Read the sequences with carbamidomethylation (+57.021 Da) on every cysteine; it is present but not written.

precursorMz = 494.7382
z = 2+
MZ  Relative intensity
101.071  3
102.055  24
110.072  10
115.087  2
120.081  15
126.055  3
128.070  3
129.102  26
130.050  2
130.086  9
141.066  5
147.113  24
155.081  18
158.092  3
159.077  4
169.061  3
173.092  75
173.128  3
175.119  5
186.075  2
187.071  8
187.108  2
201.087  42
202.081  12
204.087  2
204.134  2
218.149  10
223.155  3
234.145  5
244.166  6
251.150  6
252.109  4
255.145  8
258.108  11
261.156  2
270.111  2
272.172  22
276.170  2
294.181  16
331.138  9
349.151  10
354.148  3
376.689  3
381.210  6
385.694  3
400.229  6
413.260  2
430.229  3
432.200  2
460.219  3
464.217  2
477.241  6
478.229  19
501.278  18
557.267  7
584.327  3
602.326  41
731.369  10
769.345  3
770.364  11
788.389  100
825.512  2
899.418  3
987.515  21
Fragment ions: y1 +R at 175.119, y2 +P at 272.172, y3 +Q at 400.229, y4 +T at 501.278, y5 +T at 602.326, y6 +E at 731.369, y7 +G at 788.389, b2 +AE at 201.087, b3 +G at 258.108, y1-NH3 at 158.092, y2-NH3 at 255.145, y7-H2O^2 at 385.694, y8-H2O at 899.418, a2 at 173.092, int EG-CO at 159.077, int EG-H2O at 169.061, int EG at 187.071, immonium Q at 101.071, immonium E at 102.055
Candidates:
1. AEGETTQPR (prob. 0.99)
Modifications: none | Molecular formula: C39H65N13O17 | Monoisotopic mass: 987.4621 Da | Precursor mass error: -0.3 ppm | Bonds covered: 7 of 8 | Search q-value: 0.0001 | Organism: Danio rerio | Residues whose order the peaks leave open: A1-E2

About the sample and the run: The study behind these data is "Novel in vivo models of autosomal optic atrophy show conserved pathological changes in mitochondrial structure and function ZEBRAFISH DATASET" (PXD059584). The specimen is from Danio rerio. Sample conditions: material: larval heads. The peptides come from proteins digested with trypsin. Measured on Q Exactive. Note that fragments of known charge are reported as if singly charged.